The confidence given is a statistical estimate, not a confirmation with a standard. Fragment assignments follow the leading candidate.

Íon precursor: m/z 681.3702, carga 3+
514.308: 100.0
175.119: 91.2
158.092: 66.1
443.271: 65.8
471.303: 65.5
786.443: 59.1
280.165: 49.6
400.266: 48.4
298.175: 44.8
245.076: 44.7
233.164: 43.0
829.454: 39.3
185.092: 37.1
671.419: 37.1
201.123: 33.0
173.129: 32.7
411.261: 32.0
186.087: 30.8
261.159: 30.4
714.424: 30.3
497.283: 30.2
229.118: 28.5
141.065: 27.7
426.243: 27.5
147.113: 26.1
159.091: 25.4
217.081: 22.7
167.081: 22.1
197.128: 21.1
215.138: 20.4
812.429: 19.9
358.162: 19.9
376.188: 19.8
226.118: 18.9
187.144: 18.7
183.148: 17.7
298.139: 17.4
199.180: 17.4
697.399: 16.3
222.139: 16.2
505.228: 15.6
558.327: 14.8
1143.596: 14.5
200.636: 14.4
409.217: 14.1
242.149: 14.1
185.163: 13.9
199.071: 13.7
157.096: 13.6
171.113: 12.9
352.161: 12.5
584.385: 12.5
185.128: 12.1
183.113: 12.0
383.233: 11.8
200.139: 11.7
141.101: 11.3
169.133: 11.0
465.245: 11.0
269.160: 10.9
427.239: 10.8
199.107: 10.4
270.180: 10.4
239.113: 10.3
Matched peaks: no ion series assigned
Proposed peptide: no peptide assigned

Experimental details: The protease here was trypsin. Precursors were fragmented using HCD.